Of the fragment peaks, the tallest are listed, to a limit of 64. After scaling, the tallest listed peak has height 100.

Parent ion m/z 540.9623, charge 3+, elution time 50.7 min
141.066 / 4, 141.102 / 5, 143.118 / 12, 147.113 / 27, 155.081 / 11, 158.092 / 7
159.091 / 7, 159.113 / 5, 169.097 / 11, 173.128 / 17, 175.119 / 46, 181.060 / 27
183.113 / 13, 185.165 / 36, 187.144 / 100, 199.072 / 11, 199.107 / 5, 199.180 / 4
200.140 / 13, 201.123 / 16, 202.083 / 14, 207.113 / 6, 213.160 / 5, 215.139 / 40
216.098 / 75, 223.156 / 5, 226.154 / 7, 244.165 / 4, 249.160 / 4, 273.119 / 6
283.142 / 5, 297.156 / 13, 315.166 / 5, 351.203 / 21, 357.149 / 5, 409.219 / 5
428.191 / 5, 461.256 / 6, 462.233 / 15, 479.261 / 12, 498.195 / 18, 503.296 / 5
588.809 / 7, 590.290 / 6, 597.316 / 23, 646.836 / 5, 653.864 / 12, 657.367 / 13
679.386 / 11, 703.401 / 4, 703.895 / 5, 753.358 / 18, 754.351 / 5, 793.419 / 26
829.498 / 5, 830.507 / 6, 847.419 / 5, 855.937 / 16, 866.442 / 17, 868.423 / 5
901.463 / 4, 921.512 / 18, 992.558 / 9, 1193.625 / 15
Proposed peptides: {"SQVISNAKNTVQGFK": "99%"}
Formula: C70H117N21O23; Theoretical neutral mass: 1619.8631 Da; Matched intensity: 35%; Protein: Heat shock 70 kDa protein 4 (HSPA4, F6YZJ4); Position in protein: 54-68; Protein's organism: Equus caballus; Neutral mass: 1619.865 Da; Order taken from the database: S1-Q2, S5-N6, T10-V11, G13-F14
What each peak is: y1 (147.11), b2-NH3 (199.07), b2 (216.10), internal SNA (273.12), b3-H2O (297.16), b3 (315.17), y3 (351.20), y8 2+ (461.26), y4-NH3 (462.23), y4 (479.26), y11-NH3 2+ (588.81), y11 2+ (597.32), y12 2+ (653.86), y6 (679.39), y13 2+ (703.40), y7 (793.42), y8 (921.51), y9 (992.56), y11 (1193.63)

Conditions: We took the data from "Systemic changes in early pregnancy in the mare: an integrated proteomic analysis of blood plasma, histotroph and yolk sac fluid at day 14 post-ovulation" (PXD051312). Origin (species): Equus caballus. The protease used was trypsin. Fragmentation was done with HCD.